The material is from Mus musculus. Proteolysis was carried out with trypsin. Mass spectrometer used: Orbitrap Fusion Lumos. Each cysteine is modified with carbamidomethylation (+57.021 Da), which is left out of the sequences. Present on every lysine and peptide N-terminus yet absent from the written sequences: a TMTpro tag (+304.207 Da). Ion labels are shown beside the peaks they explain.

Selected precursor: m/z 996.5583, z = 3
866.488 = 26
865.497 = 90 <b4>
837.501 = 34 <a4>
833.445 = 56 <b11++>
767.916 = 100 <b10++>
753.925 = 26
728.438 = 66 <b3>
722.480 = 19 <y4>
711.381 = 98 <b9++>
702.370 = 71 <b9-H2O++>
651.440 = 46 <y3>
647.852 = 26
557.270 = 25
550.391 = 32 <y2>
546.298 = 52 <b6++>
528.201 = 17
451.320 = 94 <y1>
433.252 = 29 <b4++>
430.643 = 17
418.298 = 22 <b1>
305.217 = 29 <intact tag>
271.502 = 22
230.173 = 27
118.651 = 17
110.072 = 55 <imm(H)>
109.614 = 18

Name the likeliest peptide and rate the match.
IFYHPETTQLMILSASEATVK
Posterior probability: 99%
Runners-up: n/a

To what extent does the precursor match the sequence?
The mass error is +6.6 ppm, as the calculated m/z is 996.5518.

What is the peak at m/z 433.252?
The annotation at m/z 433.252 is b4++, which stands for the first 4 residues (IFYH), charge 2+.

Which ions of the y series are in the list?
y1, y2, y3 and y4.

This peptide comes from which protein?
RNA-binding protein FXR1 (Fxr1, Q61584), residues 159 to 179.